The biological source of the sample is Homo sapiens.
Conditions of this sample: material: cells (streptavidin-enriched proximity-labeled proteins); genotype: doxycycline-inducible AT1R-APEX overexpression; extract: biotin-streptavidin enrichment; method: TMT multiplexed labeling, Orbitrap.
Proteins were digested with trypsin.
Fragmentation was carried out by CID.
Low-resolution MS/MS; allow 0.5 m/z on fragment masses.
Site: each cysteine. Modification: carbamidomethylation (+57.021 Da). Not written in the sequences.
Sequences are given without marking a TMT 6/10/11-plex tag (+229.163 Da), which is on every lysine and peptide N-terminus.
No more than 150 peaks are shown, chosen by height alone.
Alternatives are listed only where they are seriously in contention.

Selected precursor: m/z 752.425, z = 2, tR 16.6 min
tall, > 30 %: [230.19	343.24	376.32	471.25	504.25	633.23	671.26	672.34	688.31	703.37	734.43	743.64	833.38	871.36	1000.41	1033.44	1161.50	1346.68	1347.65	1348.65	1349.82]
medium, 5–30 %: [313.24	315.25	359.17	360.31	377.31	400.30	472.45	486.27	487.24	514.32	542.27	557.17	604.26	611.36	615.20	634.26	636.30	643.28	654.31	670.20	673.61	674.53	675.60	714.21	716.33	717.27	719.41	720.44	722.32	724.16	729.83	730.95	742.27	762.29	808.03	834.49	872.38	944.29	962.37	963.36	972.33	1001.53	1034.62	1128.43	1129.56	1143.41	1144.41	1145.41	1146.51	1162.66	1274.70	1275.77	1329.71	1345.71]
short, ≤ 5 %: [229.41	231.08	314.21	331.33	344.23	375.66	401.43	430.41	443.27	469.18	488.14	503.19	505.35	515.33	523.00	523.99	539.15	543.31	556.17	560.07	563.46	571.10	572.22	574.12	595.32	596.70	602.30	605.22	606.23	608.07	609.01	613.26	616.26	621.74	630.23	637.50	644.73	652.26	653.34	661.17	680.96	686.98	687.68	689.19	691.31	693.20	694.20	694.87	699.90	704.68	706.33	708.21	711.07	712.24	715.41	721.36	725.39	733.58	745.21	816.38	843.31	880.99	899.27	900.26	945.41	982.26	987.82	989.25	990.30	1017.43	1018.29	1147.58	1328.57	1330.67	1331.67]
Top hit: LQAEAEEQK - 99%
Modifications: only the fixed ones
Monoisotopic mass: 1502.8346 Da
Intensity explained: 50%
Bond coverage: 8 of 8
Protein: LIM domain only protein 7 (LMO7, Q8WWI1)
Location: 1363-1371
Peaks accounted for: 315.25 [a1], 343.24 [b1], 359.17 [y1-17], 376.32 [y1], 377.31 [y1 13C], 443.27 [a2], 471.25 [b2], 486.27 [y2-18], 487.24 [y2-17], 488.14 [y2-17 13C], 504.25 [y2], 505.35 [y2 13C], 514.32 [a3], 542.27 [b3], 543.31 [b3 13C], 615.20 [y3-18], 633.23 [y3], 634.26 [y3 13C], 643.28 [a4], 654.31 [b4-17], 671.26 [b4], 742.27 [b5], 743.64 [prec-18^2], 762.29 [y4], 816.38 [y5-17], 833.38 [y5], 834.49 [y5 13C], 871.36 [b6], 872.38 [b6 13C], 962.37 [y6], 963.36 [y6 13C], 1000.41 [b7], 1001.53 [b7 13C], 1033.44 [y7], 1034.62 [y7 13C], 1128.43 [b8], 1129.56 [b8 13C], 1143.41 [y8-18], 1144.41 [y8-17], 1145.41 [y8-17 13C], 1161.50 [y8], 1162.66 [y8 13C]